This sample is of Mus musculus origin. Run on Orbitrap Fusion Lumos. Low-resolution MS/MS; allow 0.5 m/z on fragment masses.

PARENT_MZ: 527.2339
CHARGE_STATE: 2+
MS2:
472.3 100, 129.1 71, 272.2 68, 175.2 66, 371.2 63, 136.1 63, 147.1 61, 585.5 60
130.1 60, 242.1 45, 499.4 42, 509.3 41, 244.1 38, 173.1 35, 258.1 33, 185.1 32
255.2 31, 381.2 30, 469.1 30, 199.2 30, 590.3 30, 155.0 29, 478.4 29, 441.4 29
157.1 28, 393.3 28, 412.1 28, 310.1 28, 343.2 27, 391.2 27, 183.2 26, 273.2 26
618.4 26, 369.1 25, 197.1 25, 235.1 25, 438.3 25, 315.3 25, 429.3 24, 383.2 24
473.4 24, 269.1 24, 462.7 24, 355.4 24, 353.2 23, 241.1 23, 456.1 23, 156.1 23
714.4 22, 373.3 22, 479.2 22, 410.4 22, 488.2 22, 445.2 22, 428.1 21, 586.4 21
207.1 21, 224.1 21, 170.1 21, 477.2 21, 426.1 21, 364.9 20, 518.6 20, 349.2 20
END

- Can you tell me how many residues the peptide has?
  It has 9 residues.

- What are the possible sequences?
  GS[+79.9663]DELTVPR (almost certain)

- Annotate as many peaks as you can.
  m/z 175.2: y1
m/z 197.1: a2
m/z 207.1: b2-H2O
m/z 242.1: b3-H3PO4
m/z 272.2: y2
m/z 371.2: y3
m/z 469.1: b4
m/z 472.3: y4
m/z 473.4: y4 13C
m/z 478.4: precursor-H3PO4 2+
m/z 585.5: y5
m/z 586.4: y5 13C
m/z 714.4: y6

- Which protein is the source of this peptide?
  SRC kinase signaling inhibitor 1 (Srcin1, Q9QWI6), residues 1053 to 1061.

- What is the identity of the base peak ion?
  The peak at m/z 472.3 belongs to y4, i.e. the last 4 residues (TVPR), charge 1+.

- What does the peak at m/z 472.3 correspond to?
  The peak at m/z 472.3 is assigned to y4, which represents the last 4 residues (TVPR), charge 1+.

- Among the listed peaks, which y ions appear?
  y1, y2, y3, y4, y5 and y6.